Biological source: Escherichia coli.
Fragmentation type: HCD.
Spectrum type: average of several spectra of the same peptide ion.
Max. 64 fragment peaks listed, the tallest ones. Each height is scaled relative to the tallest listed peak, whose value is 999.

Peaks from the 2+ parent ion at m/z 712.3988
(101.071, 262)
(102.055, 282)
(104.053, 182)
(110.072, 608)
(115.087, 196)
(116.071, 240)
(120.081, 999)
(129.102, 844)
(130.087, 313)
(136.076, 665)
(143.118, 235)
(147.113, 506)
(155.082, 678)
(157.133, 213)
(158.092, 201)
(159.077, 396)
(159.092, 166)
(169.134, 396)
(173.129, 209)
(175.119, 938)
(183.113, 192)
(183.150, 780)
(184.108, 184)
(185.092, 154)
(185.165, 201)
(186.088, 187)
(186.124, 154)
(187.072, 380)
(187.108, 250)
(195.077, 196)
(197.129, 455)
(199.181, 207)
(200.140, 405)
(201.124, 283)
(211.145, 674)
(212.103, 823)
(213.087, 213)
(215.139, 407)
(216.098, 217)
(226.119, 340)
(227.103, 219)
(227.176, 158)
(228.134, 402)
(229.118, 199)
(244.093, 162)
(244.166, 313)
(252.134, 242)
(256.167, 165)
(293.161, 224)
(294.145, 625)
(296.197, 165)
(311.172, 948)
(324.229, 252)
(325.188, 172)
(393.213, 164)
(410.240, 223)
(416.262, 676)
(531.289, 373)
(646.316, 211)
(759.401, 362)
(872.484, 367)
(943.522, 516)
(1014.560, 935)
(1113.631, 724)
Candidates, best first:
* NPVVAALLDDGLAR, probability 0.99
Modifications: none
Theoretical neutral mass: 1422.7831 Da
Organism: Escherichia coli
Matched peaks: 158.09 y1-NH3+, 175.12 y1+, 184.11 a2+, 195.08 b2-NH3+, 212.10 b2+, 256.17 internal AAL, 293.16 b3-H2O+, 294.15 b3-NH3+, 296.20 internal PVV, 311.17 b3+, 393.21 b4-NH3+, 410.24 b4+, 416.26 y4+, 531.29 y5+, 646.32 y6+, 759.40 y7+, 872.48 y8+, 943.52 y9+, 1014.56 y10+, 1113.63 y11+